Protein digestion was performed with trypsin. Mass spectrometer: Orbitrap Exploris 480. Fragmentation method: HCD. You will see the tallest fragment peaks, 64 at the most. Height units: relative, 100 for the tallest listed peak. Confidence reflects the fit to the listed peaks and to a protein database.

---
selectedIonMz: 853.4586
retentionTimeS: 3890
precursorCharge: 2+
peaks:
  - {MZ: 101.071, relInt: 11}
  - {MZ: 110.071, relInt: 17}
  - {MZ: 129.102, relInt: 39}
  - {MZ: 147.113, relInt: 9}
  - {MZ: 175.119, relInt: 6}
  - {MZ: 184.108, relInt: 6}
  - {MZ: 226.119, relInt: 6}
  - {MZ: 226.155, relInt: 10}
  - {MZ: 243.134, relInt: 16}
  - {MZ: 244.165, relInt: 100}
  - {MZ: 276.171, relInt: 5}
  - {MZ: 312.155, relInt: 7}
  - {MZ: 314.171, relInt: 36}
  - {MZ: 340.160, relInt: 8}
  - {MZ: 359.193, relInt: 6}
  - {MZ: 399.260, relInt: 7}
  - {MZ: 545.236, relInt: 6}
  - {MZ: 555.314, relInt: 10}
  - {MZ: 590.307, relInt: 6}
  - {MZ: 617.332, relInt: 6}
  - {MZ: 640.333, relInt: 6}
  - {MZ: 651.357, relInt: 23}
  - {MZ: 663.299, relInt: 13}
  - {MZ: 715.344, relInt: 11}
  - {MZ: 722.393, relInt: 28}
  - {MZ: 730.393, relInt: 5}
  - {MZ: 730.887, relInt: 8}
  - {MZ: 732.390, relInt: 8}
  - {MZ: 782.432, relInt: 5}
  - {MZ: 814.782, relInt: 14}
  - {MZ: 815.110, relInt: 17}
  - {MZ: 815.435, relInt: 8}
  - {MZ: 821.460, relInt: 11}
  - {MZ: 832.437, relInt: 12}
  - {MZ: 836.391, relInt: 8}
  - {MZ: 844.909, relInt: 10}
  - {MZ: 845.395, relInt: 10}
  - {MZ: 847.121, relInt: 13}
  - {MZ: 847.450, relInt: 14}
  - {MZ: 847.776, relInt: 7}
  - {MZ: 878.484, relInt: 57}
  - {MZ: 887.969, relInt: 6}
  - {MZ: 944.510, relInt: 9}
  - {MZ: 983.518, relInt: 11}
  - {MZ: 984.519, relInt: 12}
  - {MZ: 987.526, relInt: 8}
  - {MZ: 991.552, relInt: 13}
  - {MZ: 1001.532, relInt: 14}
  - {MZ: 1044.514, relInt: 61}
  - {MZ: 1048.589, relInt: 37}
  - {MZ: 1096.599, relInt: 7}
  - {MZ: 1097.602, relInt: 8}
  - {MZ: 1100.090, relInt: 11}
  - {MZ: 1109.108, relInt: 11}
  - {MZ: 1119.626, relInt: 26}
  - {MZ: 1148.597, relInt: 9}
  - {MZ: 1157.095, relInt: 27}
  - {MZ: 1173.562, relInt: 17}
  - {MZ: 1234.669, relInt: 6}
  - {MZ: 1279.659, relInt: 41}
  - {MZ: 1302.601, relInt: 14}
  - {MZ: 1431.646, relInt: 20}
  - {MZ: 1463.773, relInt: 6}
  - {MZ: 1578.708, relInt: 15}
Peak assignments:
175.119 y1 +R
651.357 y5
722.393 y6 +A
821.460 y7 +V
878.484 y8 +G
1048.589 y10 +GI
1119.626 y11 +A
1279.659 y12 +C[Carbamidomethyl]
640.333 y12^2+
1463.773 y14 +AI
732.390 y14^2+
243.134 b2 +IE
314.171 b3 +A
715.344 b7
984.519 b10 +IGV
110.071 H immonium
First choice: IEAIC[Carbamidomethyl]AGIGVAPEHIR
Est. probability: 99%
Other contenders: none found
Mods: carbamidomethylation on C5; Elemental formula: C74H124N22O22S; Monoisotopic mass: 1704.8981 Da; Error: +2.6 ppm; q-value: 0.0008; Precursor neutral mass: 1704.903 Da